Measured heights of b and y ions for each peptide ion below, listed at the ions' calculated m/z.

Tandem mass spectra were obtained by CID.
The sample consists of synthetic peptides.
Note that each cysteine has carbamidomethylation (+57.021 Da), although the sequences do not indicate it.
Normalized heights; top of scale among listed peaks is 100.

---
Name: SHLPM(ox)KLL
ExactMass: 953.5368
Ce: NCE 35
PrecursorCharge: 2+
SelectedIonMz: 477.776
mz: [225.098,245.186,291.639,309.188,338.182,355.686,373.281,412.228,434.260,435.235,520.316,582.270,617.369,710.365,730.453,823.449,867.512]
height: [48,8,1,1,73,4,10,100,5,1,1,8,76,16,38,2,1]
assignment: ["b2","y2","b5^2+","y5^2+","b3","b6^2+","y3","b7^2+","y7^2+","b4","y4","b5","y5","b6","y6","b7","y7"]

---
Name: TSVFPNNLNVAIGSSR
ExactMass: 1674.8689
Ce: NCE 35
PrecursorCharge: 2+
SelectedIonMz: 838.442
mz: [262.151,288.155,349.183,402.222,406.204,435.224,515.786,519.289,532.277,572.807,590.326,646.320,689.394,694.868,744.402,760.362,787.918,803.437,873.446,916.521,987.489,1030.564,1086.558,1144.607,1157.595,1241.660,1270.679,1327.700,1388.728,1414.733,1487.797,1501.765]
height: [1,5,2,1,25,14,1,10,2,2,27,3,8,100,14,4,3,20,3,9,2,9,7,4,4,76,9,1,5,1,1,1]
assignment: ["y2","b3","y3","y8^2+","y4","b4","y10^2+","y5","b5","y11^2+","y6","b6","y7","y13^2+","y14^2+","b7","y15^2+","y8","b8","y9","b9","y10","b10","y11","b11","y12","b12","b13","y13","b14","y14","b15"]

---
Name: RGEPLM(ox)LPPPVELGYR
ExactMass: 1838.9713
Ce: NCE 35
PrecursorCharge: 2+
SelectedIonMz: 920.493
mz: [338.182,343.172,395.204,440.225,455.744,504.271,508.288,514.282,553.309,602.331,637.330,644.342,666.853,700.345,723.395,736.399,749.410,751.905,813.429,833.437,833.452,842.442,930.504,1007.534,1027.557,1104.587,1140.641,1203.655,1332.698,1400.761,1445.782,1497.813,1502.804,1626.856,1665.867,1683.877]
height: [2,45,4,1,4,4,100,6,9,9,3,2,16,10,4,14,54,15,59,7,7,11,2,2,89,5,20,11,90,2,13,55,3,1,22,5]
assignment: ["y2","b3","y3","b4","b8^2+","b9^2+","y4","y9^2+","b5","b11^2+","y5","y11^2+","b12^2+","b6","b13^2+","y6","y13^2+","b14^2+","b7","b15^2+","y7","y15^2+","y8","b9","y9","b10","y10","b11","b12","y12","b13","y13","b14","y14","b15","y15"]